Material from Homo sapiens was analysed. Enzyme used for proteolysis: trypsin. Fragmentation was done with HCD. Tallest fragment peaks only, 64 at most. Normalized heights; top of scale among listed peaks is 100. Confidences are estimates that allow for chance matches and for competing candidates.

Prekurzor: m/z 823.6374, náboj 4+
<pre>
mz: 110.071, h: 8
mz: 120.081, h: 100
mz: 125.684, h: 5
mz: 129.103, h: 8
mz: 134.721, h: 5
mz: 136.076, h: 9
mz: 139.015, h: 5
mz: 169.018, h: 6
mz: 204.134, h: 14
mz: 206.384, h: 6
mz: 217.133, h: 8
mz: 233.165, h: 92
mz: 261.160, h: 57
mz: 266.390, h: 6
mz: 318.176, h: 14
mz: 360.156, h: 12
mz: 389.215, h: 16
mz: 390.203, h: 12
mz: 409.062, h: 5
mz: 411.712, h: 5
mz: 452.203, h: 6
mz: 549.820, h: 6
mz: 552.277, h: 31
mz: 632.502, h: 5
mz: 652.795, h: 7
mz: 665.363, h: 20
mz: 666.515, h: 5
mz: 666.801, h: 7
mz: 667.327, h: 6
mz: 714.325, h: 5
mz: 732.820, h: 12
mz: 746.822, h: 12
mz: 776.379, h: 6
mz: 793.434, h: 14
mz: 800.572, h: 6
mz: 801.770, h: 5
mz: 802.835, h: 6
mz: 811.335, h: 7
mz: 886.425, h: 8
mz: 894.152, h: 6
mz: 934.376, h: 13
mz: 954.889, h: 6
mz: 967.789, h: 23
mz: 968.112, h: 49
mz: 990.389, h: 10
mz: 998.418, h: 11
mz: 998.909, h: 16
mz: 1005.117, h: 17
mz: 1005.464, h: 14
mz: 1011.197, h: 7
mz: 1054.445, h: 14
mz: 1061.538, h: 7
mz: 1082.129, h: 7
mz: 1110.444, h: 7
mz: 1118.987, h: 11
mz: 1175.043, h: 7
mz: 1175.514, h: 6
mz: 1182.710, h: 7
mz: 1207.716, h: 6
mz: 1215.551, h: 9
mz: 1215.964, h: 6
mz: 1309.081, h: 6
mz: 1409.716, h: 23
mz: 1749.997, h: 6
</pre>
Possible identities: {"FLEPFDIDDHQQVHC(+57.02)PYDQLQIYANGK picked at isotope +1": "85%"}
Intensity explained: 57%
Cleavages seen: 8 of 26
Protein's organism: Homo sapiens
Order not shown by the fragments: F1-L2, P4-C15, P16-Q21, G26-K27
Peak assignments:
- immonium F, 120.081
- a(2), 233.165
- b(2), 261.160
- b(23) 3+, 968.112
- y(5), 552.277
- y(24) 3+, 967.789
- y(12), 1409.716
- y(6), 665.363
- y(4), 389.215
- y(2), 204.134
- y(3), 318.176
- int. PFD, 360.156
- b(3), 390.203
- immonium Y, 136.076
- immonium H, 110.071
- y(1)-H2O, 129.103